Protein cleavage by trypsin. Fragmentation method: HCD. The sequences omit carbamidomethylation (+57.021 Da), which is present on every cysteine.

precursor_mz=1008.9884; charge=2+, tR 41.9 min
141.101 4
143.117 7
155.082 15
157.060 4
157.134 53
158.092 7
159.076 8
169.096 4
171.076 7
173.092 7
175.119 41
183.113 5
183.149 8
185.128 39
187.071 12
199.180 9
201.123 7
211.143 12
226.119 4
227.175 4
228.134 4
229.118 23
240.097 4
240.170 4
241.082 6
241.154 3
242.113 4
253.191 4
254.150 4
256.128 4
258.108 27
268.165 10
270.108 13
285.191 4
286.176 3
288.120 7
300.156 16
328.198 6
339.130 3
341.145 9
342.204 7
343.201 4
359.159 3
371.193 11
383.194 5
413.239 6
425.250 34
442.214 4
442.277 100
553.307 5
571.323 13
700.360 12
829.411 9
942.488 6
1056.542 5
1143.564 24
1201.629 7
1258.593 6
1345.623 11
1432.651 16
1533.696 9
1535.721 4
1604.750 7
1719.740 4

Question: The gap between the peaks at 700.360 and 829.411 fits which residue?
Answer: The residue mass of glutamate (E) is 129.043, which matches the gap of 129.051.

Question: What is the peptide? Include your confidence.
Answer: ALIDATSSDSNLEEEPGIR, probability 99%

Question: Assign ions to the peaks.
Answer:
y4	442.277
a2	157.134
y1	175.119
b2	185.128
y4-NH3	425.250
y10	1143.564
internal ID	229.118
y13	1432.651
internal IDA	300.156
internal PG	155.082
internal DAT-H2O	270.108
y5	571.323
y6	700.360
internal DA	187.071
y12	1345.623
internal PGI	268.165
y14	1533.696
internal LI-CO	199.180
y7	829.411
internal DA-CO	159.076
internal DAT	288.120
internal AT	173.092
internal LID	342.204
y15	1604.750
internal ID-CO	201.123
y1-NH3	158.092
y11	1258.593
b4	413.239
y8	942.488
y3-NH3	328.198
y9	1056.542
y5-H2O	553.307
internal LI	227.175
internal NL	228.134

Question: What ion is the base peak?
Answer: The m/z 442.277 peak is y4, meaning the last 4 residues (PGIR), charge 1+.

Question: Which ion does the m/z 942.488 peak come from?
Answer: m/z: 942.488 | Ion: y8 | Description: the last 8 residues (LEEEPGIR), charge 1+

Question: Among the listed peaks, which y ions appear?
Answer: y1, y4, y5, y6, y7, y8, y9, y10, y11, y12, y13, y14 and y15.